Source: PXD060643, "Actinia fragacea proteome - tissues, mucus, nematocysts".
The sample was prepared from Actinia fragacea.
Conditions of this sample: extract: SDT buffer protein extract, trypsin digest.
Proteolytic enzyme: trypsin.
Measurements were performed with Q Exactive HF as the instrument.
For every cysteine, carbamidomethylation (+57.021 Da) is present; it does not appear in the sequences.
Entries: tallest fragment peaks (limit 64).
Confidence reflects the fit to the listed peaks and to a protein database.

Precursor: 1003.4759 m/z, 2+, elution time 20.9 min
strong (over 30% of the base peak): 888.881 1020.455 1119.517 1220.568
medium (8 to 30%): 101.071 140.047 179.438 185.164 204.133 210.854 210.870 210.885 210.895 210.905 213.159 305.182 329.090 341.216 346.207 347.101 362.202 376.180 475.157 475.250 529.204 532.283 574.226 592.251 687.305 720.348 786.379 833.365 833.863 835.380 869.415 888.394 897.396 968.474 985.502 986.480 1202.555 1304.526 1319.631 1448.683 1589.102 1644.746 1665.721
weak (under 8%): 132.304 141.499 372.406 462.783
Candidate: VIQGCEVTVGQDKDDGTGK (very high)
Elemental formula: C81H136N24O33S; Monoisotopic mass: 2004.9422 Da; Error: -2.5 ppm; Intensity explained: 75%; Bond coverage: 13 of 18; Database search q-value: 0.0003; Observed mass: 2004.937 Da; Order not fixed by the main ion series: V1-I2, G4-C5, G10-Q11, G18-K19
Peak identities:
101.071 immonium Q
185.164 a2
204.133 y2
213.159 b2
305.182 y3
329.090 internal GCE-18
341.216 b3
347.101 internal GCE
362.202 y4
475.157 internal QGCE
592.251 y6
687.305 b6
720.348 y7
786.379 b7
833.365 y16^2
833.863 y16^2 isotope
835.380 y8
869.415 b8-18
888.394 y17-18^2
888.881 y17-17^2
897.396 y17^2
968.474 b9-18
986.480 b9
1020.455 y10
1119.517 y11
1202.555 y12-18
1220.568 y12
1319.631 y13
1448.683 y14
1644.746 b15
1665.721 y16